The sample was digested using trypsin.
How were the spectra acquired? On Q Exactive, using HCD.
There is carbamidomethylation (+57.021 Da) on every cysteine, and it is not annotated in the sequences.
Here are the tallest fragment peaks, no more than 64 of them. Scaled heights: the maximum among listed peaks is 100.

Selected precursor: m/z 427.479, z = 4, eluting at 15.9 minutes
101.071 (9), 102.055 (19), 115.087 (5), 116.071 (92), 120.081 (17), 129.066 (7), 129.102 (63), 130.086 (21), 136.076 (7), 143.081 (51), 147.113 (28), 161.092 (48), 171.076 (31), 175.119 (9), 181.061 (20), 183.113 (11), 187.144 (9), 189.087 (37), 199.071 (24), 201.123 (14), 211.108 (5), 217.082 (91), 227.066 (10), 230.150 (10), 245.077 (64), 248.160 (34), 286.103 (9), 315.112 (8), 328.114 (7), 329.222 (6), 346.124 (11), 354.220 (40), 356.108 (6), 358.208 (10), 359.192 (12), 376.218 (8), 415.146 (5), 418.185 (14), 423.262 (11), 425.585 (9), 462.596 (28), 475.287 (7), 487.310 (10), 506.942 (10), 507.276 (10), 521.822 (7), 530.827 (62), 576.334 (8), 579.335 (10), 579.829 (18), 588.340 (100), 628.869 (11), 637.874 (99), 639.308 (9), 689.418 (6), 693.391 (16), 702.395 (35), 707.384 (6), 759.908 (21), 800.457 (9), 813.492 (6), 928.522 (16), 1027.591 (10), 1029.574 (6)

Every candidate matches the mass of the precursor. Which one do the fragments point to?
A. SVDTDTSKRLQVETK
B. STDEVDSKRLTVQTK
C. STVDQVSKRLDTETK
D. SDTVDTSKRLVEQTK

Answer: B, STDEVDSKRLTVQTK.

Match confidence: 99%
Annotated peaks:
588.340	y(10)(2+)
637.874	y(11)(2+)
116.071	y(2)-NH3(2+)
217.082	int TD
245.077	int DE
129.102	y(1)-H2O
530.827	y(9)(2+)
161.092	a(2)
354.220	y(9)(3+)
189.087	b(2)
702.395	y(12)(2+)
248.160	y(2)
171.076	b(2)-H2O
147.113	y(1)
199.071	int TD-H2O
759.908	y(13)(2+)
130.086	y(1)-NH3
102.055	E immonium
579.829	y(10)-NH3(2+)
693.391	y(12)-H2O(2+)
201.123	int TV
359.192	y(3)-NH3
346.124	int TDE
183.113	int TV-H2O
628.869	y(11)-H2O(2+)
423.262	y(7)(2+)
579.335	y(10)-H2O(2+)
227.066	int DE-H2O
507.276	y(13)(3+) isotope
487.310	y(8)(2+)
230.150	y(2)-H2O
506.942	y(13)(3+)
358.208	y(3)-H2O
101.071	Q immonium
286.103	b(3)-H2O
425.585	y(11)(3+)
576.334	y(5)
376.218	y(3)
521.822	y(9)-H2O(2+)
328.114	int TDE-H2O
475.287	y(4)
689.418	y(6)
415.146	b(4)-H2O